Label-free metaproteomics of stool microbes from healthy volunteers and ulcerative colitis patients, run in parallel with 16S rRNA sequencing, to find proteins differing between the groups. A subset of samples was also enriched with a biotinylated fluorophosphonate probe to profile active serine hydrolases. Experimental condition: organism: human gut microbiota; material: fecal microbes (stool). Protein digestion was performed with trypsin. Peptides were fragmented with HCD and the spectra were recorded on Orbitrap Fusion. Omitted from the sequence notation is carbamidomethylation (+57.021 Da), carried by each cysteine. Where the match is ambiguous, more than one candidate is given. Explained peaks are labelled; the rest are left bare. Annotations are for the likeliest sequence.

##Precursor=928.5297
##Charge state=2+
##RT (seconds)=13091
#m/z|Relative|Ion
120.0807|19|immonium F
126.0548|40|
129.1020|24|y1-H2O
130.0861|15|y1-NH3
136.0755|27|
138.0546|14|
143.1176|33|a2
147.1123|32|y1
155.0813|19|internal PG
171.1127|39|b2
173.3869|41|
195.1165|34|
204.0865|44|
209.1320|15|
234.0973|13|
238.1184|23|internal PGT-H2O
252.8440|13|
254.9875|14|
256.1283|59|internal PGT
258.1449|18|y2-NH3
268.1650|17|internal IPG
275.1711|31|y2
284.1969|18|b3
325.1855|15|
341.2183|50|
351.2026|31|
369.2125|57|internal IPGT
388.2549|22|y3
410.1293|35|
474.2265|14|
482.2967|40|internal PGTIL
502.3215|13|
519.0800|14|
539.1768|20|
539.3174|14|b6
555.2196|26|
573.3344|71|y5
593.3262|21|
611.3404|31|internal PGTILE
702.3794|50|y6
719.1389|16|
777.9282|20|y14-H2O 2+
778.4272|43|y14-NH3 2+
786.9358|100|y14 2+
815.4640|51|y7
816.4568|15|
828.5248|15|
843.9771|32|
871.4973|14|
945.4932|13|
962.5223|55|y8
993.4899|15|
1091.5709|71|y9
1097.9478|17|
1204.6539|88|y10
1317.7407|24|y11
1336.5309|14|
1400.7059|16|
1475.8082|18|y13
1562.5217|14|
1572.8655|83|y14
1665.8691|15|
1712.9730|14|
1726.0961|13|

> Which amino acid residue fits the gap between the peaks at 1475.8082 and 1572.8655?
The gap comes to 97.0573. The residue that fits is proline (P), residue mass 97.0528.

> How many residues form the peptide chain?
Peptide length = 17 residues.

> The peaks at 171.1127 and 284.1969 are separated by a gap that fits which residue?
The gap is 113.0842, which matches leucine or isoleucine (L/I), residue mass 113.0841.

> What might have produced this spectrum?
GIIPGTILEFLEGQLQK
Confidence: 99%
Competing matches: none

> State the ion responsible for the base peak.
The annotation at m/z 786.9358 is y14 2+, which stands for the last 14 residues (PGTILEFLEGQLQK), charge 2+.

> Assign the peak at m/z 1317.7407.
Peak at m/z 1317.7407, assigned y11: the last 11 residues (ILEFLEGQLQK), charge 1+.